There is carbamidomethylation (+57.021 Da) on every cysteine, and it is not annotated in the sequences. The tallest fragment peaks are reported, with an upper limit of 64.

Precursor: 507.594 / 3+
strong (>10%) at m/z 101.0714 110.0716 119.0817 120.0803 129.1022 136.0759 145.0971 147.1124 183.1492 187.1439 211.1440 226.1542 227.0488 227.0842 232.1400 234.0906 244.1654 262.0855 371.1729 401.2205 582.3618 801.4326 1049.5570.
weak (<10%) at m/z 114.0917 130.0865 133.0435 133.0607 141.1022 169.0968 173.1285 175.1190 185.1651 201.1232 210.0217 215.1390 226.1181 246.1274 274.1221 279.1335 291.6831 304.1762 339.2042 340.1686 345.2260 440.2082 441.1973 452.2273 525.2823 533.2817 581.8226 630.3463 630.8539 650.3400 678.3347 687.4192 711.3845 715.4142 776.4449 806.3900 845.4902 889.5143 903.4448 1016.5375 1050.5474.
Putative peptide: TCPICLGHPGALPK
Estimated probability: 0.99
Bond coverage: 8 of 13
Neutral mass: 1519.760 Da
Ion assignments:
| m/z | ion |
|---|---|
| 110.0716 | H immonium |
| 129.1022 | y1-H2O |
| 130.0865 | y1-NH3 |
| 133.0435 | C(cam) immonium |
| 147.1124 | y1 |
| 226.1181 | int(PGA) |
| 226.1542 | y2-H2O |
| 234.0906 | a2 |
| 244.1654 | y2 |
| 262.0855 | b2 |
| 291.6831 | y6++ |
| 339.2042 | int(PGAL) |
| 371.1729 | int(CPI) |
| 525.2823 | y10++ |
| 581.8226 | y11++ |
| 582.3618 | y6 |
| 630.3463 | y12++ |
| 630.8539 | y12++ isotope |
| 678.3347 | int(PICLGH) |
| 776.4449 | y8 |
| 889.5143 | y9 |
| 1049.5570 | y10 |

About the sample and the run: Protease: trypsin. For these measurements the instrument was Q Exactive HF and fragmentation was done by HCD.